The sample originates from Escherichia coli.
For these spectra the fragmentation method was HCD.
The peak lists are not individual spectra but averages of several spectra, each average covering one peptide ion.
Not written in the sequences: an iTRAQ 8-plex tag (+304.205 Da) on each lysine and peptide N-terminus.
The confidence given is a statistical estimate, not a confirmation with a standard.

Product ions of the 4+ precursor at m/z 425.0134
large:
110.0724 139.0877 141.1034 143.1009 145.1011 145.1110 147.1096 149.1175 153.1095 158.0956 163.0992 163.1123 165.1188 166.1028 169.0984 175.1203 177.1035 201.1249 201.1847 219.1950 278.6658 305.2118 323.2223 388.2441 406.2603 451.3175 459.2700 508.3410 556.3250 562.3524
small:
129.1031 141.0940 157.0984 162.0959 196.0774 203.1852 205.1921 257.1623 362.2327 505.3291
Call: TVGFKPAGGVR, 99%
Modifications: only the fixed ones | Molecular formula: C63[13C]14H129N21[15N]2O19 | Explained intensity: 43% | Bond coverage: 6 of 10 | Source protein: Deoxyribose-phosphate aldolase (deoC, P0A6L0) | Stretches of unproven order: F4-K5, A7-V10
Matched peaks: 129.1031 (int VG-CO); 141.1034 (int PA-CO); 157.0984 (int VG); 158.0956 (y1-NH3); 169.0984 (int PA); 175.1203 (y1); 257.1623 (y2-NH3); 278.6658 (y6++); 305.2118 (intact tag); 406.2603 (b1); 459.2700 (y5); 505.3291 (b2); 556.3250 (y6); 562.3524 (b3)